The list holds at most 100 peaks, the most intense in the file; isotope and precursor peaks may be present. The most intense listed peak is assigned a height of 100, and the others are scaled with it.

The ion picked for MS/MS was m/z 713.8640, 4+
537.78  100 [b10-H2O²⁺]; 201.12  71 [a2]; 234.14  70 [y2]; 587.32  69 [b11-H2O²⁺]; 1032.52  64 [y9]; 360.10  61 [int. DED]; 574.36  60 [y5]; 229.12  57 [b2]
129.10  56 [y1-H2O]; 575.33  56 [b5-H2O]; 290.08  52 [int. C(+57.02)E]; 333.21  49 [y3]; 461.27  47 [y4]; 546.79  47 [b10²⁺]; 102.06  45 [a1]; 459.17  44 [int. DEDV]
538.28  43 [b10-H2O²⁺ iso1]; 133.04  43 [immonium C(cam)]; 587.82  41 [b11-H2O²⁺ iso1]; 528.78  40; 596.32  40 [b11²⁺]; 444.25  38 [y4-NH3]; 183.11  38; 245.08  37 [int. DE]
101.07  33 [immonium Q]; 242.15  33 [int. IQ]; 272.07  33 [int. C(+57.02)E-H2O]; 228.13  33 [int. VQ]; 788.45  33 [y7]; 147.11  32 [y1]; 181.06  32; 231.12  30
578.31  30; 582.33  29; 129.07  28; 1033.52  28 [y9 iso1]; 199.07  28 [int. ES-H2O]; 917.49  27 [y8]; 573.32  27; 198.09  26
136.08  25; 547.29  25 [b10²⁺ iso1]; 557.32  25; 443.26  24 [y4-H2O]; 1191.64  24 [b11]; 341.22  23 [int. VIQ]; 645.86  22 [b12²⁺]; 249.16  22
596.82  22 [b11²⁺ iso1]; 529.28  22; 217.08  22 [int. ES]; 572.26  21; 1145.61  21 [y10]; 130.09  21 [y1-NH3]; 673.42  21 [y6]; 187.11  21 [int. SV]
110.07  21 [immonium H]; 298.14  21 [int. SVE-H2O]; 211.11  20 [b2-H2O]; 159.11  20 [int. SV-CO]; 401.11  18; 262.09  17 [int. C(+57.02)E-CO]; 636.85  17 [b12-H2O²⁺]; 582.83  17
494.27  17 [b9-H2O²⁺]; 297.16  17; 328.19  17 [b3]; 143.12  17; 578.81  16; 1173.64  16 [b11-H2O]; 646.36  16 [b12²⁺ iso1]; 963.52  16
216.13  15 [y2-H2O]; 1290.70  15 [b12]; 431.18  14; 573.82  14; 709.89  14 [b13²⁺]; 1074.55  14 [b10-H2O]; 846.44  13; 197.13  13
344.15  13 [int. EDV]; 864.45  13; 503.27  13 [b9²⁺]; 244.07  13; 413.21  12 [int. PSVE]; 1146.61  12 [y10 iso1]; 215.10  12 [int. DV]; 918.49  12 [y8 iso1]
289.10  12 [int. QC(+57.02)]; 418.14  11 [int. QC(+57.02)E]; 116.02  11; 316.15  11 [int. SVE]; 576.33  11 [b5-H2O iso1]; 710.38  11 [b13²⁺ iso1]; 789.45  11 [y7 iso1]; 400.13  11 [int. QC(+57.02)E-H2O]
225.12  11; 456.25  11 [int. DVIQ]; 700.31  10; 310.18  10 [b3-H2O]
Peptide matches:
1. EVVKHPSVESVVQC(+57.02)EIDEDVIQVSK	99%
Modified residues: carbamidomethylation on C14
Error: -0.2 ppm
Explained intensity: 78%
Species: Homo sapiens
Residues the ladder does not order: E1-V2, K4-E9, C14-E15

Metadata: Species: Homo sapiens. The peptides result from digestion with trypsin. Fragmentation method: HCD.